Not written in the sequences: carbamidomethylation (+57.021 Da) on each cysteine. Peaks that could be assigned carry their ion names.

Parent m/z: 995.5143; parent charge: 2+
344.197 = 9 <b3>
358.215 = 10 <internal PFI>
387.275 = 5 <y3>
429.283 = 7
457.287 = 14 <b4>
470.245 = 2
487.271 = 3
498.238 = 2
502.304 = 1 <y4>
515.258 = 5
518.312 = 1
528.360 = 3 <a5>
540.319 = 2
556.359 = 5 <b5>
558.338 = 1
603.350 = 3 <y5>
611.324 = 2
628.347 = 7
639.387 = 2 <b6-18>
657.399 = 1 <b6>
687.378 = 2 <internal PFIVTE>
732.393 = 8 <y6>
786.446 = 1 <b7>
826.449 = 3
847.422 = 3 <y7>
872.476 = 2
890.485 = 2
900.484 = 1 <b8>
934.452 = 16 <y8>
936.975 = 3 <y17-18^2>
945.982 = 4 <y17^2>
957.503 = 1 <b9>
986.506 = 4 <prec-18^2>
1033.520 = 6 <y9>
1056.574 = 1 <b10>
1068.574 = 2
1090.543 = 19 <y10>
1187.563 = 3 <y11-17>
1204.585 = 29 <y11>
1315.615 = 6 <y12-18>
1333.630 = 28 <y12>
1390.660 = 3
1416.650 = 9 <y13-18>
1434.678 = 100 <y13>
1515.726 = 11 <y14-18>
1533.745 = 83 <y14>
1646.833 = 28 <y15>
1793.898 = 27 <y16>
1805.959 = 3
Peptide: VPFIVTENGVSDETDVIR - firm, 99%
Mods: none
Bond coverage: 15 of 17

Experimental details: Sample: Arabidopsis thaliana. Experimental condition: strain: Col-0; time: 2.5 weeks growth; medium: soil, 16 hour photoperiod. The digesting enzyme was trypsin. Run on Q Exactive.